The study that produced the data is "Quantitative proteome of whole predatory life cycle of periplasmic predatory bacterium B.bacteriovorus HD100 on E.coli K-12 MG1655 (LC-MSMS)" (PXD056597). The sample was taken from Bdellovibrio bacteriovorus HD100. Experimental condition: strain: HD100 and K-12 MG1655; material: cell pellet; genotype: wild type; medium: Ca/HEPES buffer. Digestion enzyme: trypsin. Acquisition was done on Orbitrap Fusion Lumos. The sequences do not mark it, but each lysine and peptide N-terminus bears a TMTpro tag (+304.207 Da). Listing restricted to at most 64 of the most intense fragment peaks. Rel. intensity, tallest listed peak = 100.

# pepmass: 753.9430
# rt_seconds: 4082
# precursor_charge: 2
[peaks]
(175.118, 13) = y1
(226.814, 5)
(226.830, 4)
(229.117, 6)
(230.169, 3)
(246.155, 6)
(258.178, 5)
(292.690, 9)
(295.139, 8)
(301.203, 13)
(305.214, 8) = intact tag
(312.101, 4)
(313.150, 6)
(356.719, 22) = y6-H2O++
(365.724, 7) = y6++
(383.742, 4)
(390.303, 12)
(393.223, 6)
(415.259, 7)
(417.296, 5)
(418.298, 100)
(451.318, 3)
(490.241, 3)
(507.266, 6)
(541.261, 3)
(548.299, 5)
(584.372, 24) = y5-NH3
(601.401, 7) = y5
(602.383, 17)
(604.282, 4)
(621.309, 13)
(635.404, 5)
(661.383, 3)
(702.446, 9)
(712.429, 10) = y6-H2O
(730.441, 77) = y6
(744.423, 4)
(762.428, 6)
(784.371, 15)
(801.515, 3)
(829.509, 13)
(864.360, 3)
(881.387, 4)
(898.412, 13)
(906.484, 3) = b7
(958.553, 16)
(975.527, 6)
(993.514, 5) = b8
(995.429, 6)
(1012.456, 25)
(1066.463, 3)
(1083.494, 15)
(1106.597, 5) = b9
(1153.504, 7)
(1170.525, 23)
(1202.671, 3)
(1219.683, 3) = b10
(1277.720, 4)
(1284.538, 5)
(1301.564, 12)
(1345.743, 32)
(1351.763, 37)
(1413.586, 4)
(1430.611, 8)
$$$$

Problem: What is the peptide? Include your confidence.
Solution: GGISTGESILLR, probability 0.99

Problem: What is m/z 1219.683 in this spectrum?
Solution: That peak, m/z 1219.683, is b10: the first 10 residues (GGISTGESIL), charge 1+.

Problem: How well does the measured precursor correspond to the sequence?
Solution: Error in ppm: -1.6 (calculated m/z 753.9442).

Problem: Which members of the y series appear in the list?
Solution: y1, y5 and y6.